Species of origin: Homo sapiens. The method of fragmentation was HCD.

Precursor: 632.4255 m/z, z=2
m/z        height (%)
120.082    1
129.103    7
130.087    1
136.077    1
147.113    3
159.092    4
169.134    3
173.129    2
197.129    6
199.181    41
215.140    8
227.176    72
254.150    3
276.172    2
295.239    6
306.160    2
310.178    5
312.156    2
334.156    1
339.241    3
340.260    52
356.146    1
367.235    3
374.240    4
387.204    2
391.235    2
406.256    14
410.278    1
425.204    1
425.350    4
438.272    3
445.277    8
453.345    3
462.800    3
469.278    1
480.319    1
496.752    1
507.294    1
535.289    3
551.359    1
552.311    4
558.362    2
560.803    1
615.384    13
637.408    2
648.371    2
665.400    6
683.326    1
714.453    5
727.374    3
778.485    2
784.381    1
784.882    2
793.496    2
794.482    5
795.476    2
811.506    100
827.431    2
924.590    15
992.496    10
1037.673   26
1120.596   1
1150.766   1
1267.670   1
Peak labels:
147.113,y1 +K
374.240,y3 +NL
445.277,y4 +A
558.362,y5 +I
615.384,y6 +G
714.453,y7 +V
811.506,y8 +P
406.256,y8^2+
924.590,y9 +L
462.800,y9^2+
1037.673,y10 +L
1150.766,y11 +I
227.176,b2 +II
340.260,b3 +L
453.345,b4 +L
129.103,y1-H2O
130.087,y1-NH3
794.482,y8-NH3
199.181,a2
425.350,a4
169.134,int. PV-CO
197.129,int. PV
254.150,int. PVG
367.235,int. LPVG
438.272,int. PVGIA
Best match: IILLPVGIANLK
Est. probability: 0.99
Formula: C61H110N14O14; Error: +3.0 ppm; Explained intensity: 80%; Bond coverage: 10 of 11; Protein match: Serpin B11 (SERPINB11, Q96P15); Taxon: Homo sapiens; Order taken from the database: N10-L11